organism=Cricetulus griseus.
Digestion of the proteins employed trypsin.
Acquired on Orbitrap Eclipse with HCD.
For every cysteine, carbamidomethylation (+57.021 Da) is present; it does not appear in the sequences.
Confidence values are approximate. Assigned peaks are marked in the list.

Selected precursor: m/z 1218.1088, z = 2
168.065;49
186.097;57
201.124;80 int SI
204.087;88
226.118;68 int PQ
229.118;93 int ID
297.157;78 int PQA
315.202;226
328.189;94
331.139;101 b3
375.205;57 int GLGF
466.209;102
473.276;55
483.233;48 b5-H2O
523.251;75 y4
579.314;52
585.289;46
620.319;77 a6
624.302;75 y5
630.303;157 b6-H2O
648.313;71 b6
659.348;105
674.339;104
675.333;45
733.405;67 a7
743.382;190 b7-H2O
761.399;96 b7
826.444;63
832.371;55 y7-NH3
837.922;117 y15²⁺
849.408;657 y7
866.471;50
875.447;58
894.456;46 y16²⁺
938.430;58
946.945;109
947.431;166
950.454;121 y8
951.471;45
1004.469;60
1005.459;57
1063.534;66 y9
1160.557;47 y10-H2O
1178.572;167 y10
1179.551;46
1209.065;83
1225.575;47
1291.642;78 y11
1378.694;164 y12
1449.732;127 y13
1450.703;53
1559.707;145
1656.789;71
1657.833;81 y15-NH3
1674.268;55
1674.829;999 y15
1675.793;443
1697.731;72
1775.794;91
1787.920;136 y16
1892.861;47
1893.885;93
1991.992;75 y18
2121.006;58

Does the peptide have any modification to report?
No reportable modification.

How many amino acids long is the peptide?
22 residues long.

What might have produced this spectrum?
SWGLGFLPQASIDLTPQTFNDK
Estimated confidence: 0.99

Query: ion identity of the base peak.
Ion y15 is the peak at m/z 1674.829: the last 15 residues (PQASIDLTPQTFNDK), charge 1+.

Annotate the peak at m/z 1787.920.
m/z 1787.920 corresponds to y16, i.e. the last 16 residues (LPQASIDLTPQTFNDK), charge 1+.

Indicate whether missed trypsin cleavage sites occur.
The peptide contains none.